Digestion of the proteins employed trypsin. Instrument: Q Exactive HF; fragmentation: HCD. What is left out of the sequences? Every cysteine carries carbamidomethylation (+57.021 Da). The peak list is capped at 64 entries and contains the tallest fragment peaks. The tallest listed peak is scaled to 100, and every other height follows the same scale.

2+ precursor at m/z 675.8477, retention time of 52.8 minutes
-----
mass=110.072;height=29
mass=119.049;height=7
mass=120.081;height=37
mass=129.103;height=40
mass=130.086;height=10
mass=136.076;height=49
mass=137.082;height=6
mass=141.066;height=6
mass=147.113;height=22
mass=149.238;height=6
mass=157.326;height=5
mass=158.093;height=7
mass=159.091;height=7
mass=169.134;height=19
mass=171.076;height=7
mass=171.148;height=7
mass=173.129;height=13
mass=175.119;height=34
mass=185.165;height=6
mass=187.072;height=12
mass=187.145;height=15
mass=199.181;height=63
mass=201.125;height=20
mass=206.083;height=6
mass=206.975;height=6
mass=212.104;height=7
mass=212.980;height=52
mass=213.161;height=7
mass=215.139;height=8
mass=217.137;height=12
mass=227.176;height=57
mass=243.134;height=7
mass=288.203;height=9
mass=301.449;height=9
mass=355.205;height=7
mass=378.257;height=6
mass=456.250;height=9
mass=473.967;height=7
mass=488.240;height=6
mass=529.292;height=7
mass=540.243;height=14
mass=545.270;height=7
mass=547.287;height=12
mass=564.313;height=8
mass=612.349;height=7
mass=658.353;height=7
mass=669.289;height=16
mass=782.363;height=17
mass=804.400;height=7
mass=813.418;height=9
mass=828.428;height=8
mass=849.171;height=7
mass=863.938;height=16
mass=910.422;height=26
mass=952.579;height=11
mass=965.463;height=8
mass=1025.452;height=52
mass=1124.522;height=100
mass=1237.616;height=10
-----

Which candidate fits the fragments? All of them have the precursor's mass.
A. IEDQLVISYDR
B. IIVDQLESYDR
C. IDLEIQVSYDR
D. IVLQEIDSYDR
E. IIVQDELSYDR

The answer is B.

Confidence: 99%
Marked peaks:
y9 1124.522
a2 199.181
b2 227.176
y8 1025.452
immonium Y 136.076
y1 175.119
y7 910.422
y6 782.363
y5 669.289
y4 540.243
y10 1237.616
int. LE-CO 215.139
y1-NH3 158.093
int. LE 243.134
int. IV 213.161
int. IV-CO 185.165